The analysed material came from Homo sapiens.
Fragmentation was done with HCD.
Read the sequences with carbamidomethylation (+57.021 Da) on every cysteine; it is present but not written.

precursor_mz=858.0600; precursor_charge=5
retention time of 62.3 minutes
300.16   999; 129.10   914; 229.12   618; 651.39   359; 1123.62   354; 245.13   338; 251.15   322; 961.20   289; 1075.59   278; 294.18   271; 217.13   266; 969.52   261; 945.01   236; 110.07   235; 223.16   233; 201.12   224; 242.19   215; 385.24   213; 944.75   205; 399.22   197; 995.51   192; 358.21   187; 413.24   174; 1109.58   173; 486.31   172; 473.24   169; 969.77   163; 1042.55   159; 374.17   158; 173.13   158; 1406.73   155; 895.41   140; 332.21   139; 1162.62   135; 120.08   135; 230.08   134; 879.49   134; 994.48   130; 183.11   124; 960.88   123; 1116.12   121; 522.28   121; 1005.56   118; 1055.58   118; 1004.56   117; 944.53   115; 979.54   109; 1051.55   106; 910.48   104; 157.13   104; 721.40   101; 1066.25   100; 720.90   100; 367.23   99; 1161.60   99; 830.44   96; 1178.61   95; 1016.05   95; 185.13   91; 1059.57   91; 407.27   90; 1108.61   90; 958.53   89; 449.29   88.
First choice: LDALVAEEHLTVDARVYSYALALKHANAKPFEVPFLKF (0.60)
Measured neutral mass: 4285.264 Da
Assigned peaks:
300.16   999 b3; 129.10   914 ?; 229.12   618 b2; 651.39   359 y5; 1123.62   354 y9; 245.13   338 ?; 251.15   322 ?; 961.20   289 ?; 1075.59   278 ?; 294.18   271 y2; 217.13   266 ?; 969.52   261 ?; 945.01   236 ?; 110.07   235 imm H; 223.16   233 ?; 201.12   224 a2; 242.19   215 ?; 385.24   213 a4; 944.75   205 ?; 399.22   197 int(DALV); 995.51   192 ?; 358.21   187 int(PFL); 413.24   174 b4; 1109.58   173 ?; 486.31   172 int(PFLK); 473.24   169 int(PFEV); 969.77   163 ?; 1042.55   159 ?; 374.17   158 int(PFE); 173.13   158 ?; 1406.73   155 ?; 895.41   140 ?; 332.21   139 ?; 1162.62   135 ?; 120.08   135 imm F; 230.08   134 ?; 879.49   134 ?; 994.48   130 ?; 183.11   124 ?; 960.88   123 y25³⁺; 1116.12   121 ?; 522.28   121 ?; 1005.56   118 ?; 1055.58   118 ?; 1004.56   117 ?; 944.53   115 ?; 979.54   109 ?; 1051.55   106 ?; 910.48   104 ?; 157.13   104 ?; 721.40   101 ?; 1066.25   100 ?; 720.90   100 ?; 367.23   99 ?; 1161.60   99 ?; 830.44   96 ?; 1178.61   95 ?; 1016.05   95 ?; 185.13   91 ?; 1059.57   91 ?; 407.27   90 y3; 1108.61   90 ?; 958.53   89 ?; 449.29   88 ?.